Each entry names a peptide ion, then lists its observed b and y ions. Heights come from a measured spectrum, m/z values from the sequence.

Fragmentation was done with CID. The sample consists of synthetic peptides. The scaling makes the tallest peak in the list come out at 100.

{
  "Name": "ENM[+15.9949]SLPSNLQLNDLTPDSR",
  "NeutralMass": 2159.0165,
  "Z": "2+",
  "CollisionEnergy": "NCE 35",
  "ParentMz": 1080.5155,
  "mz": [1985.912,1898.880,1769.903,1686.800,1682.871,1585.753,1569.787,1472.734,1472.669,1385.702,1357.642,1271.659,1243.599,1158.575,1130.515,1030.516,1002.456,958.973,917.432,889.372,885.455,841.939,803.389,785.397,775.329,693.355,688.362,688.297,636.333,591.244,575.278,515.762,478.160,474.231,391.128,377.178],
  "abundance": [0.5,2.0,2.0,17.4,2.1,7.0,100.0,4.4,4.4,4.7,2.5,6.3,3.2,9.9,2.9,15.6,3.8,3.2,15.8,1.1,0.7,1.0,8.1,8.4,0.5,0.2,6.7,6.7,0.7,12.9,22.4,0.1,0.8,36.4,1.6,0.6],
  "assignment": ["b18","b17","y16","b15","y15","b14","y14","y13","b13","y12","b12","y11","b11","y10","b10","y9","b9","y17(2+)","y8","b8","y16(2+)","y15(2+)","y7","y14(2+)","b7","y12(2+)","y6","b6","y11(2+)","b5","y5","y9(2+)","b4","y4","b3","y3"]
}

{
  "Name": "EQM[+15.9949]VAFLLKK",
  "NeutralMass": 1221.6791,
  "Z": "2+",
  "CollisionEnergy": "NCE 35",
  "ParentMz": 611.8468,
  "mz": [1093.644,1076.581,965.585,948.486,835.402,818.550,722.318,719.481,648.444,575.249,547.326,538.794,504.212,501.376,483.296,405.144,388.292,360.244,275.208,258.108],
  "abundance": [10.4,17.8,50.8,28.0,21.2,52.2,12.8,100.0,52.8,19.3,56.2,41.1,7.4,41.2,39.7,11.2,34.7,2.3,27.6,12.3],
  "assignment": ["y9","b9","y8","b8","b7","y7","b6","y6","y5","b5","y9(2+)","b9(2+)","b4","y4","y8(2+)","b3","y3","y6(2+)","y2","b2"]
}

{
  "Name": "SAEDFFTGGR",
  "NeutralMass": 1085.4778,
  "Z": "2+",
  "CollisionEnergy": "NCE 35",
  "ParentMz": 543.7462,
  "mz": [999.453,928.416,912.373,855.352,799.373,798.330,697.283,684.346,550.214,537.278,500.230,464.712,403.146,400.190,390.210,342.677,289.162,288.119,269.143,232.140,175.119,159.076],
  "abundance": [0.5,56.5,3.4,4.9,78.8,21.4,33.8,54.9,13.5,100.0,6.5,50.3,30.1,0.4,83.4,2.8,44.3,15.0,0.5,6.2,3.4,6.5],
  "assignment": ["y9","y8","b9","b8","y7","b7","b6","y6","b5","y5","y9(2+)","y8(2+)","b4","y7(2+)","y4","y6(2+)","y3","b3","y5(2+)","y2","y1","b2"]
}

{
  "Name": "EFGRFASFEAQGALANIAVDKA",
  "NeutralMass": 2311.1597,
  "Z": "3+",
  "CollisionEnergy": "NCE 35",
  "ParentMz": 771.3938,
  "mz": [1582.765,1511.728,1398.644,1370.727,1327.607,1270.585,1241.685,1170.648,1142.526,1112.063,1092.066,1071.489,1048.016,1042.589,1018.532,990.502,990.021,985.568,940.968,914.531,911.970,905.450,848.908,838.436,801.446,795.378,791.886,759.402,756.367,730.409,708.346,699.826,685.867,664.307,637.309,635.796,621.346,616.366,571.767,536.248,503.282,493.287,490.241,457.769,432.245,401.227,398.193,334.140,333.177,277.118,218.150,216.626],
  "abundance": [0.5,0.1,0.3,0.1,0.1,1.0,0.5,1.0,4.1,3.6,5.9,1.6,90.1,7.2,2.0,100.0,7.1,3.3,40.4,9.9,3.2,13.4,4.1,3.0,13.2,3.0,8.1,15.7,33.4,13.4,4.6,13.5,3.5,8.3,2.5,14.4,2.4,2.4,2.6,1.5,6.0,0.7,0.4,0.2,7.0,0.4,1.0,1.2,4.9,0.6,0.3,0.1],
  "assignment": ["b15","b14","b13","y14","b12","b11","y13","y12","b10","b21(2+)","y21(2+)","b9","b20(2+)","y11","y20(2+)","b19(2+)","y19(2+)","y10","b18(2+)","y9","y18(2+)","b17(2+)","b16(2+)","y17(2+)","y8","b7","b15(2+)","y15(2+)","b14(2+)","y7","b6","b13(2+)","y14(2+)","b12(2+)","b5","b11(2+)","y13(2+)","y6","b10(2+)","b9(2+)","y5","y10(2+)","b4","y9(2+)","y4","y8(2+)","b7(2+)","b3","y3","b2","y2","y4(2+)"]
}

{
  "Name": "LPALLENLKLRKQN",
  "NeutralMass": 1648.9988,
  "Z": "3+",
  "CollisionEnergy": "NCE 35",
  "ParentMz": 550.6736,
  "mz": [1389.894,1261.799,1255.748,1142.664,1013.621,992.614,899.578,864.519,786.494,768.965,759.480,751.435,720.438,695.451,684.920,658.399,637.392,631.403,628.378,571.836,553.353,545.315,508.349,507.314,496.811,450.293,395.265,393.751,389.214,329.703,282.181,273.161,261.119,211.144,195.111],
  "abundance": [0.1,0.1,0.1,0.1,0.5,0.5,0.4,0.7,1.5,57.5,6.1,1.7,100.0,2.8,32.4,4.3,1.8,1.2,33.7,9.1,0.1,0.7,2.8,35.6,0.8,1.7,4.7,1.4,2.0,1.1,7.9,0.3,0.7,5.7,0.1],
  "assignment": ["b12","b11","y10","y9","y8","b9","y7","b8","y6","y13(2+)","b13(2+)","b7","y12(2+)","b12(2+)","y11(2+)","y5","b6","b11(2+)","y10(2+)","y9(2+)","b10(2+)","y4","b5","y8(2+)","b9(2+)","y7(2+)","b4","y6(2+)","y3","y5(2+)","b3","y4(2+)","y2","b2","y3(2+)"]
}

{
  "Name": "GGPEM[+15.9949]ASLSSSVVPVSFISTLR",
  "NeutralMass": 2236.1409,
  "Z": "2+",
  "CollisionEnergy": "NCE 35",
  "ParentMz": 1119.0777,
  "mz": [1949.953,1897.010,1848.905,1761.873,1749.974,1678.937,1648.789,1591.905,1501.720,1478.821,1414.688,1391.789,1315.620,1304.757,1218.567,1217.725,1119.499,1090.567,1062.056,1020.430,1019.588,1013.530,933.398,922.536,875.491,846.366,839.972,823.467,796.456,759.334,736.435,696.398,646.250,609.366,589.367,559.218,488.181,476.283,389.251,341.146],
  "abundance": [0.4,0.2,0.5,3.0,2.0,4.2,1.2,3.7,1.1,21.5,4.2,11.8,0.4,9.5,29.7,8.6,0.1,0.1,3.6,47.3,100.0,0.1,1.8,1.0,0.1,2.5,0.1,9.3,0.5,4.0,3.5,1.0,1.2,0.3,2.4,1.5,0.6,3.6,0.5,0.1],
  "assignment": ["b20","y18","b19","b18","y17","y16","b17","y15","b16","y14","b15","y13","b14","y12","b13","y11","b12","y21(2+)","y20(2+)","b11","y9","y19(2+)","b10","y8","y17(2+)","b9","y16(2+)","y7","y15(2+)","b8","y6","y13(2+)","b7","y11(2+)","y5","b6","b5","y4","y3","b4"]
}

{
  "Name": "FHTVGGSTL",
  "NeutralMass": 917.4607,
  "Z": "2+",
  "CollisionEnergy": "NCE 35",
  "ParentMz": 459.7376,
  "mz": [787.373,771.400,686.326,634.341,599.294,542.272,533.293,485.251,434.225,394.190,386.203,386.182,377.203,320.182,300.150,285.135,243.129,233.150,132.102],
  "abundance": [100.0,0.8,36.1,6.2,13.9,6.7,7.6,13.5,19.6,48.4,11.4,11.4,2.9,6.1,0.8,9.0,0.2,27.8,7.5],
  "assignment": ["b8","y8","b7","y7","b6","b5","y6","b4","y5","b8(2+)","y8(2+)","b3","y4","y3","b6(2+)","b2","b4(2+)","y2","y1"]
}